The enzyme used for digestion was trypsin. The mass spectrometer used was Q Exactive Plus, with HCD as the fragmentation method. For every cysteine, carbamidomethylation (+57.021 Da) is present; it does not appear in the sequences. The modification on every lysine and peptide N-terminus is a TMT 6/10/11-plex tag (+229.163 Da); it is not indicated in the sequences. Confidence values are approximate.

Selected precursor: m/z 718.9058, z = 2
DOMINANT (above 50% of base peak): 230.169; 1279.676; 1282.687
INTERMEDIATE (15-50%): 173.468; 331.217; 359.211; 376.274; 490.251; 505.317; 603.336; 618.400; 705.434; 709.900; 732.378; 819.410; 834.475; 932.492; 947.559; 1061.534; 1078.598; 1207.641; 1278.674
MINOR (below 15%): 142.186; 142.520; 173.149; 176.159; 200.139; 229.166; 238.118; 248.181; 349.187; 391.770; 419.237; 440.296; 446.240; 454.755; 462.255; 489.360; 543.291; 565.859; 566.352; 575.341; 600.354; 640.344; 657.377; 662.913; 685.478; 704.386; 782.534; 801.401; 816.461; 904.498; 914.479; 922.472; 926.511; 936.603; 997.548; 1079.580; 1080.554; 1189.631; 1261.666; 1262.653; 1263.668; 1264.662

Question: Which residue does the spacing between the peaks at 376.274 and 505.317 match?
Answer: Measured gap 129.043 versus residue mass 129.043: a match to glutamate (E).

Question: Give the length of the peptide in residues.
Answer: A total of 8 residues.

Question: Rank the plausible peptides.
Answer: EMIESLEK [high, 99%]

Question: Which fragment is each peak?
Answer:
y(1)+: 376.274
y(2)+: 505.317
y(3)+: 618.400
y(4)+: 705.434
y(5)+: 834.475
y(6)+: 947.559
y(7)+: 1078.598
b(1)+: 359.211
b(2)+: 490.251
b(3)+: 603.336
b(4)+: 732.378
b(5)+: 819.410
b(6)+: 932.492
b(7)+: 1061.534
y(5)-H2O+: 816.461
b(5)-H2O+: 801.401
b(6)-H2O+: 914.479
a(1)+: 331.217
a(2)+: 462.255
a(3)+: 575.341
a(4)+: 704.386
a(6)+: 904.498
parent-H2O++: 709.900
cleaved tag: 230.169
Probable second peptide in the scan: AVEAGPTAAPSAPSAPSGGAPPPPPPPPGPPPVLK (5+, m/z 718.60): y(2)+ 489.360, b(4)+ 600.354, b(5)+ 657.377, y(4)+ 685.478, y(5)+ 782.534, b(8)+ 926.511, y(7)+ 936.603, b(9)+ 997.548